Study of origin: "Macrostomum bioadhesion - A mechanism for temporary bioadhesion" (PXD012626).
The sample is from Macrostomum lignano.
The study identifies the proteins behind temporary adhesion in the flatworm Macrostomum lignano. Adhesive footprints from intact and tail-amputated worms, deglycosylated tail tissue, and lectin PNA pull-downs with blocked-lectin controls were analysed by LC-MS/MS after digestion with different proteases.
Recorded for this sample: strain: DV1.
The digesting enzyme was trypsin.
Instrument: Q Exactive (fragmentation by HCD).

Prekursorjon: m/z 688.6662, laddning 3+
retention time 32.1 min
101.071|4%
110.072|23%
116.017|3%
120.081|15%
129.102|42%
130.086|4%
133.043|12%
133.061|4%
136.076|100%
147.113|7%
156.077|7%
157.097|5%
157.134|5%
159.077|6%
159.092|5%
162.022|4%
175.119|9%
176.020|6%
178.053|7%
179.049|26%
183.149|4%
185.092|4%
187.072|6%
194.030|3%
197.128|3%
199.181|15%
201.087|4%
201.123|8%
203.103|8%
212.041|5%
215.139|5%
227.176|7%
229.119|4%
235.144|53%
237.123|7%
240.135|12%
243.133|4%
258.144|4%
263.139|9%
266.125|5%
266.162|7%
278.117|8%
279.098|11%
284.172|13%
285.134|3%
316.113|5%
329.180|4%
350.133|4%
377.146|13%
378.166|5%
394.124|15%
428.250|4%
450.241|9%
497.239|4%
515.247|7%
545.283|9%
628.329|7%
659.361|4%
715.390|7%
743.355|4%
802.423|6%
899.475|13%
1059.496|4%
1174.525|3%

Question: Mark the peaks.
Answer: 147.113 -> y1 +K; 284.172 -> y2 +H; 545.283 -> y4 +NF; 715.390 -> y6 +GI; 802.423 -> y7 +S; 899.475 -> y8 +P; 450.241 -> y8^2; 1059.496 -> y9 +C[+57.0215]; 1174.525 -> y10 +D; 263.139 -> b2 +VY; 378.166 -> b3 +D; 129.102 -> y1-H2O; 130.086 -> y1-NH3; 266.162 -> y2-H2O; 235.144 -> a2; 157.097 -> int. PS-CO; 159.077 -> int. DA-CO; 185.092 -> int. PS; 187.072 -> int. DA; 201.087 -> int. AE; 201.123 -> int. ID-CO; 229.119 -> int. ID; 240.135 -> int. EK-H2O; 258.144 -> int. EK; 279.098 -> int. YD; 285.134 -> int. FH; 316.113 -> int. DAE; 329.180 -> int. AEK; 350.133 -> int. YDA; 428.250 -> int. KAID; 110.072 -> immonium H; 120.081 -> immonium F; 133.043 -> immonium C(cam); 136.076 -> immonium Y

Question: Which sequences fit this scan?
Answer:
#1 VYDAEKAIDC[+57.0215]PSGINFHK, probability 0.99

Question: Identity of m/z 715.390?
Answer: The signal at m/z 715.390 corresponds to y6, namely the last 6 residues (GINFHK), charge 1+.

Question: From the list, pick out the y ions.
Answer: y1, y2, y4, y6, y7, y8, y9 and y10.

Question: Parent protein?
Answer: Uncharacterized protein (BOX15_Mlig014215g1, A0A267EQK6), residues 125 to 142 (not unique: other genes encoding it, 1).